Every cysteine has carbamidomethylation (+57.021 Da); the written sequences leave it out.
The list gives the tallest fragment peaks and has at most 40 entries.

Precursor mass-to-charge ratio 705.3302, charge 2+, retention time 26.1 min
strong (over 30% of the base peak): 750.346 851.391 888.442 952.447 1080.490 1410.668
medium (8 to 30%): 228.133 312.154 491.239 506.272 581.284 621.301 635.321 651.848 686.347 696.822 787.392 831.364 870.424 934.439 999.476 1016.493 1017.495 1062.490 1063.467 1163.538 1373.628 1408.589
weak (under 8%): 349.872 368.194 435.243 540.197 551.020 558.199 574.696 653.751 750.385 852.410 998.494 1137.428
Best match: ETVQTTEDAIM(+15.99)R
Posterior probability: 99%
Close rivals: -
Molecular formula: C56H96N16O24S
Calculated mass: 1408.6504 Da
Error: -3.2 ppm
Bonds covered: 7 of 11
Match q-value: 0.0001
Measured neutral mass: 1408.646 Da
Peak annotations: 228.13 -> internal-VQ; 312.15 -> b3-H2O; 435.24 -> y3; 506.27 -> y4; 581.28 -> y10-H2O^2; 621.30 -> y5; 686.35 -> y6-CH4SO; 696.82 -> precursor-NH3^2; 750.35 -> y6; 787.39 -> y7-CH4SO; 851.39 -> y7; 888.44 -> y8-CH4SO; 934.44 -> y8-H2O; 952.45 -> y8; 1016.49 -> y9-CH4SO; 1017.50 -> y9-CH4SO 13C; 1062.49 -> y9-H2O; 1063.47 -> y9-NH3; 1080.49 -> y9

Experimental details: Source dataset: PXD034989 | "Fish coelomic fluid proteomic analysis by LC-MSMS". The protease used was trypsin. Instrument used: timsTOF Pro.